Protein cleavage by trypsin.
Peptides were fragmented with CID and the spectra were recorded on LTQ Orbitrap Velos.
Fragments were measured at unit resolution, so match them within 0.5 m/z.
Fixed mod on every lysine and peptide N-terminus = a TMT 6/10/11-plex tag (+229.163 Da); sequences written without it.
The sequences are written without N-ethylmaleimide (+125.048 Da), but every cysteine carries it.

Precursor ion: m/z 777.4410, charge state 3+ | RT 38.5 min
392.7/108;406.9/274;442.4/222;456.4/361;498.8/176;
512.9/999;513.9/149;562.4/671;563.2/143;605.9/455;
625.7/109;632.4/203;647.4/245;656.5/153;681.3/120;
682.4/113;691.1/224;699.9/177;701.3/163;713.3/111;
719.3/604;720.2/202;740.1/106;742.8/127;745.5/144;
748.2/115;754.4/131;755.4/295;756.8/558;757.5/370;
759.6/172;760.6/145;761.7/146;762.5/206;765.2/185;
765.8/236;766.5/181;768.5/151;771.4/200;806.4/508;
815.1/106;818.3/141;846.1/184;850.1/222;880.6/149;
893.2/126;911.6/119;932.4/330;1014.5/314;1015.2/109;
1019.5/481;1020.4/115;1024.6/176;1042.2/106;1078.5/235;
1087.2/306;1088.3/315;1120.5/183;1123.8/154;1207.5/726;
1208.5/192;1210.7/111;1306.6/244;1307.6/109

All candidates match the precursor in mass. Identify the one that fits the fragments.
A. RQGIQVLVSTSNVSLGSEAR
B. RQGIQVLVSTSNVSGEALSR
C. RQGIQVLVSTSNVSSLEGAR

C

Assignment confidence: confident, 99%
Fragment matches: 406.9 b5^2 | 456.4 b6^2 | 512.9 b7^2 | 562.4 b8^2 | 605.9 b9^2 | 632.4 y6 | 647.4 b10-H2O^2 | 656.5 b10^2 | 699.9 b11^2 | 701.3 y7-H2O or y14-H2O^2 | 719.3 y7 | 720.2 y7 isotope | 756.8 b12^2 | 771.4 parent-H2O^3 | 806.4 b13^2 | 818.3 y8 | 850.1 b14^2 | 880.6 y17^2 | 911.6 b6 | 932.4 y9 | 1014.5 b17^2 | 1019.5 y10 | 1020.4 y10 isotope | 1024.6 b7 | 1078.5 b19^2 | 1120.5 y11 | 1123.8 b8 | 1207.5 y12 | 1208.5 y12 isotope | 1210.7 b9 | 1306.6 y13 | 1307.6 y13 isotope